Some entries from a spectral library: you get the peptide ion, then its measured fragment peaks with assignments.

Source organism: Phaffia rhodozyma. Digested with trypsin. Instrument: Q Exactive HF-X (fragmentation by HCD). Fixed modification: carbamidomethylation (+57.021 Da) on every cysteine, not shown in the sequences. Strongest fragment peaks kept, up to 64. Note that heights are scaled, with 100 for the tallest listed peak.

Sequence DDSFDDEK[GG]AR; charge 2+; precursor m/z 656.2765
1081.49 | 18% <y8>
994.46 | 35% <y7>
904.47 | 4%
902.20 | 3%
847.39 | 100% <y6>
830.36 | 4% <y6-NH3>
829.38 | 4% <y6-H2O>
732.36 | 52% <y5>
639.33 | 6%
638.27 | 4%
617.34 | 31% <y4>
607.82 | 5%
599.26 | 6%
541.25 | 5% <y8 2+>
532.24 | 4% <y8-H2O 2+>
497.73 | 10% <y7 2+>
488.29 | 21% <y3>
484.23 | 4%
465.16 | 5% <b4>
458.19 | 9%
447.15 | 5% <b4-H2O>
442.22 | 13%
441.21 | 7%
439.16 | 3%
419.15 | 10%
401.88 | 3%
401.45 | 3%
401.14 | 6%
379.20 | 10%
378.20 | 6%
350.13 | 8% <int DSF>
332.12 | 4% <int DSF-H2O>
318.09 | 35% <b3>
302.30 | 4%
300.08 | 38% <b3-H2O>
294.87 | 4%
290.10 | 10% <a3>
288.12 | 5%
282.07 | 5%
279.16 | 5%
278.15 | 5%
276.10 | 19%
272.09 | 3%
263.10 | 4% <int FD>
256.87 | 3%
256.81 | 4%
246.16 | 20% <y2>
235.11 | 15% <int SF>
231.06 | 62% <b2>
216.67 | 10%
215.14 | 6%
207.11 | 34% <int SF-CO>
203.07 | 22% <a2>
200.07 | 3%
189.09 | 5%
187.11 | 5%
185.06 | 20%
175.12 | 22% <y1>
155.09 | 4%
147.11 | 7%
136.08 | 5%
129.10 | 9%
120.08 | 26% <immonium F>
110.07 | 4%
Assignment confidence: 99%

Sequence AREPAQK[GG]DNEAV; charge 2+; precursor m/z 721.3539
1181.03 | 6%
1178.34 | 6%
1177.70 | 6%
1124.54 | 11% <b9>
1010.50 | 23% <b8>
904.51 | 10%
902.59 | 7%
902.26 | 6%
895.48 | 19% <b7>
792.36 | 7%
713.34 | 6%
705.63 | 38%
705.38 | 25%
701.63 | 6%
694.37 | 16%
694.12 | 14%
672.29 | 6%
670.36 | 13%
664.33 | 16%
662.82 | 23% <b11 2+>
657.37 | 66%
654.30 | 15% <b11-NH3 2+>
653.81 | 11% <b11-H2O 2+>
653.34 | 83% <b6>
645.80 | 11%
645.30 | 9%
640.30 | 11%
636.78 | 6%
627.29 | 15% <b10 2+>
625.34 | 6% <a6>
623.34 | 9%
618.78 | 23% <b10-NH3 2+>
618.29 | 14% <b10-H2O 2+>
609.78 | 15%
605.79 | 8%
605.29 | 7%
601.26 | 8% <int K[GG]DNE>
598.29 | 7%
595.78 | 6%
570.28 | 7%
554.26 | 14% <b9-NH3 2+>
545.26 | 10%
525.28 | 39% <b5>
457.28 | 100%
440.25 | 8%
439.27 | 6%
430.16 | 8% <int DNEA>
362.17 | 7%
359.12 | 7% <int DNE>
357.19 | 44% <b3>
342.09 | 6%
329.19 | 8% <a3>
315.13 | 13% <int NEA>
311.17 | 14%
265.12 | 6%
261.16 | 20%
244.13 | 6%
244.09 | 7%
230.08 | 11%
228.14 | 18% <b2>
218.49 | 10%
211.12 | 20% <b2-NH3>
129.10 | 7%
118.09 | 9% <y1>
Assignment confidence: 99%